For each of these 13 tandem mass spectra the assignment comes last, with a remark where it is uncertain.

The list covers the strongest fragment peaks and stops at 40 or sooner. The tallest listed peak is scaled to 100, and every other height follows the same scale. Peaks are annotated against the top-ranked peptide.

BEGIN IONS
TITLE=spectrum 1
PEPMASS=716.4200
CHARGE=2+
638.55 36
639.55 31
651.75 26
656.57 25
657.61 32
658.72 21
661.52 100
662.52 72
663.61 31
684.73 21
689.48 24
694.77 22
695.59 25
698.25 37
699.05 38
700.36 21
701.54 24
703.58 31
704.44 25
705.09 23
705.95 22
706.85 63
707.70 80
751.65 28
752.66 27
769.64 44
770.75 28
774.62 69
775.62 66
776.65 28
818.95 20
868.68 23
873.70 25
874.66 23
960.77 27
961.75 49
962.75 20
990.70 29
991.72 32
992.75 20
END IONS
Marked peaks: b7-H2O at 638.55, b7 at 656.57, y7 at 661.52, p-H2O++ at 706.85, b8-H2O at 751.65, b8 at 769.64, b8 13C at 770.75, y8 at 774.62, y9 at 873.70, y10 at 960.77
Call: GSLVLSVLPSSTAAK selected as M+2 (confidence 75%)

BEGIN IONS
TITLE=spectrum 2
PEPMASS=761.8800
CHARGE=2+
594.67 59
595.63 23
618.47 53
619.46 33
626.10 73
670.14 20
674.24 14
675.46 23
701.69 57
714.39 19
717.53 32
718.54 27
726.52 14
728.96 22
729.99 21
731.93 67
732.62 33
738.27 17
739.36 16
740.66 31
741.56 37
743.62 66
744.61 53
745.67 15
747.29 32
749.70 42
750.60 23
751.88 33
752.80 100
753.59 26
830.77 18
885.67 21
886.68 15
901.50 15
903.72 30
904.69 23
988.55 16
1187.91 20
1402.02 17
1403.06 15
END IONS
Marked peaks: y5 at 618.47, y6 at 717.53, p-H2O++ at 751.88, p-NH3++ at 752.80, y7 at 830.77, b10-H2O at 885.67, b10-H2O 13C at 886.68, y8 at 901.50, b10 at 903.72, y9 at 988.55
Call: TASDASSALVSLQDR selected as M+2 (confidence 60%)

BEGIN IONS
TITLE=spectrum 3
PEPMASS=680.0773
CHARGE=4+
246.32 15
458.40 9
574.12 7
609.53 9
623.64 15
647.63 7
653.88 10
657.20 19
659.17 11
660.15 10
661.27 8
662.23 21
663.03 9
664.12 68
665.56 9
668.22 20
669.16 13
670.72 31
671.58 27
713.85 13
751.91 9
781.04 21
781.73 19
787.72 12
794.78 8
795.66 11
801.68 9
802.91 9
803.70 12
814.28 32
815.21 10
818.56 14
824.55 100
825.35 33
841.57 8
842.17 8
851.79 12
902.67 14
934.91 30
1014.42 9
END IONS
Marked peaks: y2 at 246.32, y4 at 458.40, y11++ at 574.12, y12++ at 609.53, y14++ or y19+++ at 713.85, y20+++ at 751.91, y21+++ at 781.04, y15++ at 794.78, y8-H2O at 841.57, y16++ at 851.79, b8 at 1014.42
Call: M[Oxidation]EVSDHWIIYAHATEGSVSKPDAR selected as M+2 (confidence 90%)
Monoisotopic mass: 2714.2759 Da
Intensity explained: 17%

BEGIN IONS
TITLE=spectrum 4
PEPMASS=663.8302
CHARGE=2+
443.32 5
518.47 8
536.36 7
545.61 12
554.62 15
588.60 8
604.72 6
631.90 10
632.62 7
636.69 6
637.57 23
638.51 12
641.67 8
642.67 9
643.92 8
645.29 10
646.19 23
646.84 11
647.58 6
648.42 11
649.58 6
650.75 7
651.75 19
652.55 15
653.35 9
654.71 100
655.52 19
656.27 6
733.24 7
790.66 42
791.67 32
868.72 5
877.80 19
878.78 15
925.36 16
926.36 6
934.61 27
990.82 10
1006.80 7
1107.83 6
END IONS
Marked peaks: b5 at 536.36, y11++ at 554.62, p-H2O++ at 654.71, y8 at 790.66
Call: SMTESPPGVHGVK selected as M+1 (confidence 55%)

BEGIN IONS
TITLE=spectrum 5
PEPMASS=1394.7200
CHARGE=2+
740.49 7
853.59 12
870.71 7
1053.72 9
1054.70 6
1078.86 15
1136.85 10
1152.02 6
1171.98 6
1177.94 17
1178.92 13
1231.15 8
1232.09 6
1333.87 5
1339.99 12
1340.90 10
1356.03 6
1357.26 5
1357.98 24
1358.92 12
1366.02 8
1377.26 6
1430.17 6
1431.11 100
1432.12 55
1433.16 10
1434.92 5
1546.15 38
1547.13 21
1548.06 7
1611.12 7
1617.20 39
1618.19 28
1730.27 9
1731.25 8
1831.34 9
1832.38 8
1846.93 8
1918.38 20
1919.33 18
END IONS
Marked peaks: b7-NH3 at 740.49, b8-NH3 at 853.59, b8 at 870.71, y9 at 1078.86, b11 at 1171.98, y10 at 1177.94, y10 13C at 1178.92, b13-H2O at 1339.99, b13 at 1357.98, b13 13C at 1358.92, y13 at 1431.11, y13 13C at 1432.12, y14 at 1546.15, y14 13C at 1547.13, b16 at 1611.12, y15 at 1617.20, y15 13C at 1618.19, y16 at 1730.27, y16 13C at 1731.25, y17 at 1831.34, y17 13C at 1832.38, y18 at 1918.38, y18 13C at 1919.33
Call: QLDDLGDISTLADPGVVAQLIEFTEK selected as M+1 (confidence 90%)
Monoisotopic mass: 2786.4226 Da
Intensity explained: 80%

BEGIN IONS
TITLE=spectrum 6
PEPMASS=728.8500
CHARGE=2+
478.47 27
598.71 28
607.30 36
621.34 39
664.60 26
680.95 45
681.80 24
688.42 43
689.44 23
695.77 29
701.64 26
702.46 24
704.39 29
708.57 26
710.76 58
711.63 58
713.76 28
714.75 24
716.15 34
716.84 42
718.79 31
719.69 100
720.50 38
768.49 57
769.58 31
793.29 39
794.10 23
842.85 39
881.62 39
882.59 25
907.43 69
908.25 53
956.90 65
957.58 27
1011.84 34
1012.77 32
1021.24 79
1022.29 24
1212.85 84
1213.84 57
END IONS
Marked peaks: y11++ at 664.60, b6 at 688.42, b6 13C at 689.44, p-H2O++ at 719.69, y6 at 768.49, y6 13C at 769.58, y7 at 881.62, y7 13C at 882.59, y10 at 1212.85, y10 13C at 1213.84
Call: KDPAYLPYDMDK selected as M+1 (confidence 35%)

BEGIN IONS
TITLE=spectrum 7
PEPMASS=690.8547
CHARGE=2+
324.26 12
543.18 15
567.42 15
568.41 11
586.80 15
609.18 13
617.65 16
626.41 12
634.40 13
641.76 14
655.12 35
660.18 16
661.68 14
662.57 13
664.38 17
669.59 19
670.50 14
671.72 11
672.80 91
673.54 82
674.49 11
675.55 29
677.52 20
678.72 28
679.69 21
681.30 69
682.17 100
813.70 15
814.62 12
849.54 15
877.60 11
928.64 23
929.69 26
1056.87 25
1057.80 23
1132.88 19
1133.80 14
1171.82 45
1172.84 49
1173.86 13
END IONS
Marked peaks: b3 at 324.26, b5 at 567.42, y10++ at 586.80, b11++ at 617.65, y11++ at 655.12, p-H2O++ at 681.30, y7 at 813.70, b7 at 877.60, y8 at 928.64, y9 at 1056.87, b10 at 1132.88, b10 13C at 1133.80, y10 at 1171.82
Call: AHDKDFYAALTK selected as M+1 (confidence 99%)
Monoisotopic mass: 1378.6881 Da
Intensity explained: 31%

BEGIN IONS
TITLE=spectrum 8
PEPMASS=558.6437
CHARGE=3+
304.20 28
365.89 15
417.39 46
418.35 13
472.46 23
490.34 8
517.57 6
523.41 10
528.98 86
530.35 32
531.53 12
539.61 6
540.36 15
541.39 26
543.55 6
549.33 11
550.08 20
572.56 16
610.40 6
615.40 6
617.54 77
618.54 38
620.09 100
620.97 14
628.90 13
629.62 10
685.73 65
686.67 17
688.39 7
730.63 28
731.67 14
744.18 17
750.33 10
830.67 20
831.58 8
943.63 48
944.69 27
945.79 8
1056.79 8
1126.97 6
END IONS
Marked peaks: y2 at 304.20, y6++ at 365.89, y3 at 417.39, y3 13C at 418.35, b9++ at 472.46, b10++ at 528.98, y4 at 530.35, y4 13C at 531.53, b5-NH3 at 540.36, y10-H2O++ at 550.08, b11++ at 572.56, y11++ at 615.40, y5 at 617.54, y5 13C at 618.54, b12-H2O++ at 620.09, b12++ at 628.90, b13++ at 685.73, y6 at 730.63, y6 13C at 731.67, y13++ at 744.18, b14++ at 750.33, b8 at 830.67, b8 13C at 831.58, b9 at 943.63, b9 13C at 944.69, b10 at 1056.79
Call: SVEQLSDALISILER selected as M+1 (confidence 99%)
Monoisotopic mass: 1671.9043 Da
Intensity explained: 85%

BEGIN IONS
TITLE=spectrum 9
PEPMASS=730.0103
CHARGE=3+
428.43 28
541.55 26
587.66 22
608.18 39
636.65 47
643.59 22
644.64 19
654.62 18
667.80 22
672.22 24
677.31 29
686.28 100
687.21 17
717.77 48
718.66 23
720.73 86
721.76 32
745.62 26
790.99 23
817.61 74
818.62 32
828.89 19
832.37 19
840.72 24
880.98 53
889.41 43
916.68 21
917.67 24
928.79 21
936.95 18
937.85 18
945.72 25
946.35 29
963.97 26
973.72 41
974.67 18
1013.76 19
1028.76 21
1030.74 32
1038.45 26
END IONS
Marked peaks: b10++ at 608.18, b11++ at 636.65, y5 at 643.59, b12++ at 686.28, b13-H2O++ at 720.73, b6 at 745.62, y7 at 817.61, y7 13C at 818.62, y8 at 916.68, y9 at 973.72, y9 13C at 974.67, b9 at 1028.76
Call: RPENTFPADWGVSSYFADK selected as M+1 (confidence 50%); alternatively RPEN[Deamidated]TFPADWGVSSYFADK (confidence 5%)

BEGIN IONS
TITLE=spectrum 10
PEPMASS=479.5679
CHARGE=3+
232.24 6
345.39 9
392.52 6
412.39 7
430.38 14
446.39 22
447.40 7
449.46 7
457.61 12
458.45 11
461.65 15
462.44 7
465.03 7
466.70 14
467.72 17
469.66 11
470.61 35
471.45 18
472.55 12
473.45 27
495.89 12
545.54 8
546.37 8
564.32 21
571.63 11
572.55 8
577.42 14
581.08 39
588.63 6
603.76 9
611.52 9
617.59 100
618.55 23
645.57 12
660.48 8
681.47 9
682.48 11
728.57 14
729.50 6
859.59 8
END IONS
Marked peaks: y2 at 232.24, y3 at 345.39, b3-NH3 at 412.39, b7++ at 430.38, y4 at 446.39, y4 13C at 447.40, p-H2O+++ at 473.45, y5 at 577.42, b6 at 728.57, b6 13C at 729.50, b7 at 859.59
Call: YQHLGEMMTLGR selected as M+1 (confidence 99%)
Monoisotopic mass: 1434.6748 Da
Intensity explained: 22%

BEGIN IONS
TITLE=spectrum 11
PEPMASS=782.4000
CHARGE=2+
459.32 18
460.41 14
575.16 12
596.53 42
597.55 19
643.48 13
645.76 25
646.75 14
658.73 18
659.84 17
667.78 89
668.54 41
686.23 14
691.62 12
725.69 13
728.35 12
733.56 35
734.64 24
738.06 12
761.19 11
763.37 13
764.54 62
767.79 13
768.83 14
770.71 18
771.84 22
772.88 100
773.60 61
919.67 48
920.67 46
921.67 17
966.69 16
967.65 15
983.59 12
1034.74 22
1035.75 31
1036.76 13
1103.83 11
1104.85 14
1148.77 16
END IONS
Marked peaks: y4 at 459.32, y5 at 596.53, y5 13C at 597.55, b6 at 643.48, y11++ at 667.78, y6 at 733.56, p-H2O++ at 772.88, y7 at 919.67, b8 at 966.69, y8 at 1034.74, b9 at 1103.83
Call: IDSVLDWHHGNLR selected as M+2 (confidence 98%)
Monoisotopic mass: 1560.7797 Da
Intensity explained: 40%

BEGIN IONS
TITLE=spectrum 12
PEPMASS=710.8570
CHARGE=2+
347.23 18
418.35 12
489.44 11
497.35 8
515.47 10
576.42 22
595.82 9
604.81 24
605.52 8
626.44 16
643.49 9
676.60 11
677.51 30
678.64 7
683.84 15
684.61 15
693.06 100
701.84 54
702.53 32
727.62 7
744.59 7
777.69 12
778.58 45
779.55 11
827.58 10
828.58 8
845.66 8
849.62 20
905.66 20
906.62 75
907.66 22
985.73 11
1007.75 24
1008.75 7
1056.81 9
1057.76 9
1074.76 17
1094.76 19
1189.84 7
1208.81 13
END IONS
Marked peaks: y3 at 347.23, y4 at 418.35, y5 at 489.44, b5 at 515.47, y6 at 576.42, b7-NH3 at 626.44, b7 at 643.49, y7 at 677.51, y7 13C at 678.64, p-H2O++ at 701.84, b8-NH3 at 727.62, b8 at 744.59, y8 at 778.58, y8 13C at 779.55, b9-H2O at 827.58, b9 at 845.66, y9 at 849.62, y10 at 906.62, y10 13C at 907.66, b11-H2O at 985.73, y11 at 1007.75, y11 13C at 1008.75, b12-H2O at 1056.81, b12 at 1074.76, y12 at 1094.76, b13 at 1189.84, y13 at 1208.81
Call: VLNSTGATTSAAN[Deamidated]GR (confidence 95%)
Monoisotopic mass: 1419.6954 Da
Error: +2.9 ppm
Intensity explained: 65%

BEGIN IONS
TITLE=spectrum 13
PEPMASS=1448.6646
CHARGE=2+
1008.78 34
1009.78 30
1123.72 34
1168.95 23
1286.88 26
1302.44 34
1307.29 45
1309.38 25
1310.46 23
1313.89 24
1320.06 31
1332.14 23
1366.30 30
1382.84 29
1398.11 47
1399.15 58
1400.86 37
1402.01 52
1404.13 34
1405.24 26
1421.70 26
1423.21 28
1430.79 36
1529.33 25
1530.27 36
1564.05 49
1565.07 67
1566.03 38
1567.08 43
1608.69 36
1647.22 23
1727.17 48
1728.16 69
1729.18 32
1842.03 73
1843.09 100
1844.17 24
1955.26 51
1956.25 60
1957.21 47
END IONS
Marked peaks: y8 at 1008.78, y9 at 1123.72, b11 at 1168.95, y10 at 1286.88, b12-H2O at 1313.89, b12 at 1332.14, y11-H2O at 1382.84, y11 at 1400.86, y12 at 1564.05, y13 at 1727.17, y14 at 1842.03, y14 13C at 1843.09, y15 at 1955.26, y15 13C at 1956.25
Call: VPSTPVEMVLDYYNYDYEFAEPPR selected as M+2 (confidence 90%)
Monoisotopic mass: 2893.3157 Da
Intensity explained: 39%

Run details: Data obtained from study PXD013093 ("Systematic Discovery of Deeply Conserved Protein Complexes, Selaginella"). In terms of species, the sample is from Selaginella moellendorffii. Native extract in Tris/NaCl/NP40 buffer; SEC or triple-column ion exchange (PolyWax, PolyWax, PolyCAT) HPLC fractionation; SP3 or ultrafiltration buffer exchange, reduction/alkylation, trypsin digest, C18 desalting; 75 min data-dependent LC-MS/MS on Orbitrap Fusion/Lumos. Enzymatic digestion was performed using trypsin. The instrument used was Orbitrap Fusion Lumos. MS2 resolution: low (0.5 m/z tolerance).